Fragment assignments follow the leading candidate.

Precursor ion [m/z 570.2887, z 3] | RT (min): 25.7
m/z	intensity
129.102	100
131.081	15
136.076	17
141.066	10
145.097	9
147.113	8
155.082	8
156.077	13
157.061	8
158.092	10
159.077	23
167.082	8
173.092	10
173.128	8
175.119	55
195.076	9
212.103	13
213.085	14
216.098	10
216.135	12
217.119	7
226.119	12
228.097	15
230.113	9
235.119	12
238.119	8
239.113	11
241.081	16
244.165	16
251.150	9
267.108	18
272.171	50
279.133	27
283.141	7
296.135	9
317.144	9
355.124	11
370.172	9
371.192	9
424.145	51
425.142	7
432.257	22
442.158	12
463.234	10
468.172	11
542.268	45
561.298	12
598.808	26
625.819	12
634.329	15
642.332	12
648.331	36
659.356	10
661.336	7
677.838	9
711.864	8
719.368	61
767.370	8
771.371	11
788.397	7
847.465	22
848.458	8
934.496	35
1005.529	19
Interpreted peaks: {"a(2)": 131.081, "b(2)-H2O": 141.066, "y(1)-NH3": 158.092, "b(2)": 159.077, "y(1)": 175.119, "internal SAA-H2O": 212.103, "internal SAA": 230.113, "internal SQT": 317.144, "b(4)-H2O": 370.172, "y(4)": 432.257, "y(5)": 561.298, "y(13) 2+": 625.819, "y(6)": 648.331, "y(14) 2+": 661.336, "y(15) 2+": 711.864, "y(7)": 719.368, "y(16)-NH3 2+": 767.370, "y(8)": 847.465, "y(9)": 934.496, "y(10)": 1005.529}
Putative IDs:
1. ASQTASSAASKASEGLSR - 99%
Modifications: none
Precursor error: +3.2 ppm
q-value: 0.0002

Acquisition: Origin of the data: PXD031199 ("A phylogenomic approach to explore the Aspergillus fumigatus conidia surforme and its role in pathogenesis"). Conditions of this sample: material: conidial surface peptides (trypsin shaving); medium: potato dextrose agar. Digestion enzyme: trypsin. The instrument used was Q Exactive HF.